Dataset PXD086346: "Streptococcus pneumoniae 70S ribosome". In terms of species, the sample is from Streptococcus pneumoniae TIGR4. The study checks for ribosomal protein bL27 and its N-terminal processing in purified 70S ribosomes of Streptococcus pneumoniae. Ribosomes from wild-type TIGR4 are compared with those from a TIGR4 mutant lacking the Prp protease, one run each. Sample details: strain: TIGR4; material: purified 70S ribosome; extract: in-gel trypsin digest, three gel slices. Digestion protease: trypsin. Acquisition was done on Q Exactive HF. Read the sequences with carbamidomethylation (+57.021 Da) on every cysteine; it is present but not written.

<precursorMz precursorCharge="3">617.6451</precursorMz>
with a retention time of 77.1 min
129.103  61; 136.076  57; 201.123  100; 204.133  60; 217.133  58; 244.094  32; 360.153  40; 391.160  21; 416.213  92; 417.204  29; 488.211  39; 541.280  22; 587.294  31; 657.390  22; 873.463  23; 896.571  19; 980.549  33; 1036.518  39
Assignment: DLPFDQVYTDLKPDGK
Assignment confidence: 90%
PTMs: none; Precursor error: +2.0 ppm; Share of listed intensity explained: 75%; Taxon: Streptococcus pneumoniae; Neutral mass: 1849.913 Da; Order taken from the database: D1-V7, T9-D10, L11-K12, P13-D14, G15-K16
Assignments:
204.133: y2
416.213: y4
657.390: y6
873.463: y8
1036.518: y9
129.103: y1-18
201.123: a2
244.094: int DQ
360.153: int PFD
391.160: int FDQ
488.211: int PFDQ
136.076: imm. Y